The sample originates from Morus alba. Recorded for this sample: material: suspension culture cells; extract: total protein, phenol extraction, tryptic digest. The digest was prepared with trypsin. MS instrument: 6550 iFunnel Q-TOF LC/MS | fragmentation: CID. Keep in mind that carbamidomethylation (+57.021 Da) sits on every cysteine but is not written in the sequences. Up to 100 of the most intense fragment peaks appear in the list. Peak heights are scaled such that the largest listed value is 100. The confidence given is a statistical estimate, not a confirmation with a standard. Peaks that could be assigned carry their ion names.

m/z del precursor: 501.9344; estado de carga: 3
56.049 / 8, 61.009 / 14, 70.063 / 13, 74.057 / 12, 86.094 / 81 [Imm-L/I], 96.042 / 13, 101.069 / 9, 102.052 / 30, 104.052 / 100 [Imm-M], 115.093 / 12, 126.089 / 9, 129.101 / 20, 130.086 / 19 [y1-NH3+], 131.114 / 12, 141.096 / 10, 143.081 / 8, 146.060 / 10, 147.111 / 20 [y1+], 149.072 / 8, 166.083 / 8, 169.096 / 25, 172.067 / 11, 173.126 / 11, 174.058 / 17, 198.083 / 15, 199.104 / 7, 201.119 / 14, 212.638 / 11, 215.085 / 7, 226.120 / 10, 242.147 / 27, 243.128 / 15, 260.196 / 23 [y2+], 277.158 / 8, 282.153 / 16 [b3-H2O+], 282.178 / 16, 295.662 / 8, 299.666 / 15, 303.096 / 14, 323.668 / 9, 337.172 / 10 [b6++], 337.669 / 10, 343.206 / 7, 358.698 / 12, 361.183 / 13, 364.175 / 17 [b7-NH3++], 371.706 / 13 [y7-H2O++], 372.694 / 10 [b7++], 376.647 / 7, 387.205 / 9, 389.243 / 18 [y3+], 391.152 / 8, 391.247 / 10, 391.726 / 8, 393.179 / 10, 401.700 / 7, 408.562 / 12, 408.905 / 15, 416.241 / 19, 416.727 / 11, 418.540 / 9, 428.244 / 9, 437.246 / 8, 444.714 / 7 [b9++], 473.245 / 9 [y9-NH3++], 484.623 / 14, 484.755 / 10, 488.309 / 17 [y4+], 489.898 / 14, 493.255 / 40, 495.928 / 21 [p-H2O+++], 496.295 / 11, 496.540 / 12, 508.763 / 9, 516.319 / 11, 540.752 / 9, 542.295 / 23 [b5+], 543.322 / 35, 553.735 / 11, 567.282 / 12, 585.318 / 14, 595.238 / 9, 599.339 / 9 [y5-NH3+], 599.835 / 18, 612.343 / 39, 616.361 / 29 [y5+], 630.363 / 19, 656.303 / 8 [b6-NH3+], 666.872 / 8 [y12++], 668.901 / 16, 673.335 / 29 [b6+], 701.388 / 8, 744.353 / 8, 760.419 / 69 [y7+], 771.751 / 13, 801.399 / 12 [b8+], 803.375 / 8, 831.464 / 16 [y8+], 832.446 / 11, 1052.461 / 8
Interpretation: GNKLEMAGSQVEIK
Estimated confidence: firm, 99%
Chemical formula: C63H110N18O22S; Calculated monoisotopic mass: 1502.7763 Da; Precursor mass error: +3.4 ppm; Share of listed intensity explained: 37%; Order taken from the database: G1-N2, K3-E5